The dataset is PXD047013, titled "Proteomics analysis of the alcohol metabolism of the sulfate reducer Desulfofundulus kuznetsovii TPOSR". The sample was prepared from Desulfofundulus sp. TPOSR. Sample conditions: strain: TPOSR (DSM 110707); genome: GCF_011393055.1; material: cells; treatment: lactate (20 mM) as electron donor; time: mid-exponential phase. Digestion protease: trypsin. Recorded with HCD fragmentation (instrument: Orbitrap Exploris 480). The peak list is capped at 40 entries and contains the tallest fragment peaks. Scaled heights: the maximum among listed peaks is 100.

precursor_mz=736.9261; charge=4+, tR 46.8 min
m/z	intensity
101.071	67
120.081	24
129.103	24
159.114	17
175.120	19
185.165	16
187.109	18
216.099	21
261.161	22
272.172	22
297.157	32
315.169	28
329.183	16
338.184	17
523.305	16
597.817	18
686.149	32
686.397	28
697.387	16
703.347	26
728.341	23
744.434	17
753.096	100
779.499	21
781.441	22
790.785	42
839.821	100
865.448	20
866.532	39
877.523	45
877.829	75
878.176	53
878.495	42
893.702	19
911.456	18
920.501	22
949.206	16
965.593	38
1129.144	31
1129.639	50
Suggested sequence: VSQLFLPTLREVPAEAEVVSHQLLLR (0.90)
Modifications: none
Calculated mass: 2943.6546 Da
Precursor mass error: +7.0 ppm
Share of listed intensity explained: 62%
Backbone bonds with an ion: 12 of 25
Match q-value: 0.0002
Neutral mass: 2943.675 Da
Ions assigned:
y1: 175.120
y6: 779.499
y7: 866.532
y8: 965.593
y12^2+: 697.387
y14^2+: 781.441
y20^2+: 1129.144
y20^3+: 753.096
y21^3+: 790.785
y22^3+: 839.821
y23^3+: 877.523
y25^3+: 949.206
b2: 187.109
b3: 315.169
b3-H2O: 297.157
a2: 159.114
int. SQ: 216.099
int. LF: 261.161
int. SQL: 329.183
immonium Q: 101.071
immonium F: 120.081
y20^2+ isotope: 1129.639